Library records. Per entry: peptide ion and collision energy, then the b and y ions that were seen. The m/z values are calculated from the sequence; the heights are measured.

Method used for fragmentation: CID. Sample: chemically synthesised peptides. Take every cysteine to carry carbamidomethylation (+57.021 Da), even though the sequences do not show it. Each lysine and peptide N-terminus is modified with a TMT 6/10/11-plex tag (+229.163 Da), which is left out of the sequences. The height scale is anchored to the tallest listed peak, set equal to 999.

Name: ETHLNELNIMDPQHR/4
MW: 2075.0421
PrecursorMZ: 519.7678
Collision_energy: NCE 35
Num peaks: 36
175.12 40 y1
269.15 350 y4^2
299.16 60 b3^2
312.18 50 y2
326.66 40 y5^2
355.71 40 b4^2
359.21 60 b1
375.19 20 y9^3
392.18 60 y6^2
412.73 60 b5^2
440.24 60 y3
448.72 50 y7^2
456.22 20 y11^3
460.26 60 b2
477.25 200 b6^2
493.92 60 y12^3
505.75 170 y8^2
533.79 140 b7^2
537.29 480 y4
539.60 20 y13^3
562.29 60 y9^2
573.29 140 y14^3
590.81 999 b8^2
597.32 100 b3
626.81 60 y10^2
634.65 80 b14^3
647.35 539 b9^2
652.32 260 y5
683.83 140 y11^2
710.40 20 b4
712.87 40 b10^2
740.37 70 y12^2
770.39 390 b11^2
783.36 80 y6
882.94 20 b13^2
1066.57 10 b7

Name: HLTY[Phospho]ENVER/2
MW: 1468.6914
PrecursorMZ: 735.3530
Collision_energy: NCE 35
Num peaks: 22
304.16 170 y2
367.23 599 b1
403.23 130 y3
412.70 40 b4^2
445.18 20 y6^2
477.22 70 b5^2
480.31 430 b2
517.27 509 y4
534.24 390 b6^2
552.24 10 y8^2
581.36 240 b3
583.78 180 b7^2
646.32 140 y5
648.30 210 b8^2
824.39 100 b4
889.35 190 y6
953.43 410 b5
990.39 819 y7
1067.48 210 b6
1103.48 999 y8
1166.54 300 b7
1295.59 699 b8

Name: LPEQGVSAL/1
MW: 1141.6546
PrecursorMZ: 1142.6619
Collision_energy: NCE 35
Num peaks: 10
343.25 100 b1
440.31 10 b2
569.35 220 b3
574.32 50 y6
697.41 250 b4
754.43 340 b5
800.41 999 y8
853.50 829 b6
940.53 529 b7
1011.57 729 b8